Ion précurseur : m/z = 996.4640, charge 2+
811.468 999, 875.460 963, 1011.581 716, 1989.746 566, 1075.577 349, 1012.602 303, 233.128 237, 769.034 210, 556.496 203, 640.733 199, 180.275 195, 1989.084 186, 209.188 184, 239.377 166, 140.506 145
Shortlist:
#1 DSDNQDEISLPM(ox)ELLTR	uncertain, 60%
#2 anything else	uncertain, 40%
Identified fragments: y7-64 (811.47) | y7 (875.46) | y9-64 (1011.58) | y9 (1075.58)

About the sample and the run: Species in the dataset: Spodoptera frugiperda and Trichoplusia ni. Recorded for this sample: strain: High Five; material: cells; extract: tryptic peptides, high pH reversed-phase prefractionated; method: MaxQuant Andromeda peak list, HCD FTMS. Proteolysis was carried out with trypsin. Fragment peaks have been charge-reduced to 1+ wherever their charge could be determined.